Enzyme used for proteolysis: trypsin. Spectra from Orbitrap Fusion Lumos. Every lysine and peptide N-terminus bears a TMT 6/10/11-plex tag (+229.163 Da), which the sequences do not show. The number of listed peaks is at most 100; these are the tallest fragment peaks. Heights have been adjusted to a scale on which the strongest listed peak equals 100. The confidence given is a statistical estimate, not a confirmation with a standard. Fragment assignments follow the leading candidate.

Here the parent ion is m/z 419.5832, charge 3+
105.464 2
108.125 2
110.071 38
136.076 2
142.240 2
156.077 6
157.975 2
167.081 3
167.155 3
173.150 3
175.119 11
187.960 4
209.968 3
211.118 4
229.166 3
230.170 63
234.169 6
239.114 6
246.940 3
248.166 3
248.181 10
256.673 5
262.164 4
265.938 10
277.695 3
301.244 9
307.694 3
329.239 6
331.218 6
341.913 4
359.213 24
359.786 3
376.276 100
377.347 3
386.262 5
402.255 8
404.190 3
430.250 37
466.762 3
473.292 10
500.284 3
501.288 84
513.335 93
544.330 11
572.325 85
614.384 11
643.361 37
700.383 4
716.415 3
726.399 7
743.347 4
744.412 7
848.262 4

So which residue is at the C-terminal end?
Lysine, K.

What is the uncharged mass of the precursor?
A neutral mass of 1255.728 Da follows from (m/z − 1.00728) × 3.

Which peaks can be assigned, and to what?
376.276: y1, 513.335: y2, 572.325: b4, 501.288: b3, 230.170: cleaved tag, 110.071: Imm-H, 643.361: b5, 430.250: b2, 359.213: b1, 614.384: y3, 544.330: a4, 473.292: a3, 402.255: a2, 744.412: b6, 726.399: b6-18, 331.218: a1, 239.114: int. TH, 211.118: int. TH-28, 716.415: a6, 307.694: y3^2+

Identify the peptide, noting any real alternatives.
EAAAATHK (confidence 99%)

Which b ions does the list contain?
b1, b2, b3, b4, b5 and b6.

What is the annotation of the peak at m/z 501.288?
That peak, m/z 501.288, is b3: the first 3 residues (EAA), charge 1+.

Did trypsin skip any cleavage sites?
No, none.

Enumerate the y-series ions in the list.
y1, y2 and y3.